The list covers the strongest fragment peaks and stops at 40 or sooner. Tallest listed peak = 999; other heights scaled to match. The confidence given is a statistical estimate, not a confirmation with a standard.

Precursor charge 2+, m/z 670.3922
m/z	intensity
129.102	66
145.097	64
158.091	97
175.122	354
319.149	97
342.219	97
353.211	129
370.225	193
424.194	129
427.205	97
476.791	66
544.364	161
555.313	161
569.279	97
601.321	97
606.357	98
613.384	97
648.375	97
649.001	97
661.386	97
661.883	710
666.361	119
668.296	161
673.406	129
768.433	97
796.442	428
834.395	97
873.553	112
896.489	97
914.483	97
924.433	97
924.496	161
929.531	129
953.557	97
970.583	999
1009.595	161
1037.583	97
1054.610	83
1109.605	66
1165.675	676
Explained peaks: 970.583: y8 | 661.883: precursor-NH3 2+ | 1165.675: b10 | 796.442: b7 | 175.122: y1 | 370.225: b3 | 544.364: y4 | 924.496: b8 | 1009.595: a9 | 673.406: y5 | 1037.583: b9 | 158.091: y1-NH3 | 613.384: y10 2+ | 661.386: precursor-H2O 2+ | 953.557: y8-NH3 | 476.791: y8-H2O 2+
Matches:
  NVRPTVEQLKR [99%]
PTMs: none
Monoisotopic mass: 1338.7732 Da
Mass error: -2.5 ppm
Bond coverage: 7 of 10
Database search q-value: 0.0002
Measured neutral mass: 1338.770 Da
Stretches of unproven order: V2-R3, P4-V6

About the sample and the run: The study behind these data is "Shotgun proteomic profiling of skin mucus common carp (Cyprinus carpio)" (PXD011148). The sample derives from Cyprinus carpio. The sample: material: skin mucus; treatment: non-exposed control; group: non-exposed control. Cleavage enzyme: trypsin. Data were collected on TripleTOF 5600.